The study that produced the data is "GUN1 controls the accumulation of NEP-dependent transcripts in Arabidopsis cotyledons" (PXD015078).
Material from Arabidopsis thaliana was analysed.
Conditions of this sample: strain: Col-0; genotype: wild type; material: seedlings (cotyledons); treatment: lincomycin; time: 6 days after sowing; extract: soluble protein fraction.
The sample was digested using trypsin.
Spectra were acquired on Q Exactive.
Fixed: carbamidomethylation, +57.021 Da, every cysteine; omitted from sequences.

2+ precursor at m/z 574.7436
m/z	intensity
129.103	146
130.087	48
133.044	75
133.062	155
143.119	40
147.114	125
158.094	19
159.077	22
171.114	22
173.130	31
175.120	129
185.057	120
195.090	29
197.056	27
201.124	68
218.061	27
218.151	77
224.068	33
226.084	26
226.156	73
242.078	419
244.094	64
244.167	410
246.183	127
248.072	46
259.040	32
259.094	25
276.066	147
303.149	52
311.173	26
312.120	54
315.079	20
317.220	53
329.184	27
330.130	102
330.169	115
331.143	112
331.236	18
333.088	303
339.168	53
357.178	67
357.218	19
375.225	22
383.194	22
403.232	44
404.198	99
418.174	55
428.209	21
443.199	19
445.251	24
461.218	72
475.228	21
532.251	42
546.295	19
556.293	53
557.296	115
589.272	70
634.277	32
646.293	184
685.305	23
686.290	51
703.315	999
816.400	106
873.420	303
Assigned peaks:
m/z 175.120: y1 +R
m/z 475.228: y5
m/z 532.251: y6 +G
m/z 589.272: y7 +G
m/z 646.293: y8 +G
m/z 703.315: y9 +G
m/z 816.400: y10 +I
m/z 873.420: y11 +G
m/z 276.066: b2 +DC
m/z 333.088: b3 +G
m/z 158.094: y1-17
m/z 685.305: y9-18
m/z 686.290: y9-17
m/z 428.209: y11-18(2+)
m/z 315.079: b3-18
m/z 248.072: a2
m/z 143.119: int(GI-28)
m/z 171.114: int(GI)
m/z 218.061: int(CG)
m/z 226.084: int(GGE-18)
m/z 244.094: int(GGE)
m/z 331.143: int(CGI)
m/z 133.044: imm(C(cam))
Leading candidate: DCGIGGGGGGGER
Posterior probability: 99%
Modified residues: only the fixed ones
Calculated monoisotopic mass: 1147.4676 Da
Error: +4.4 ppm
Cleavages seen: 8 of 12
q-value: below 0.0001
Observed mass: 1147.473 Da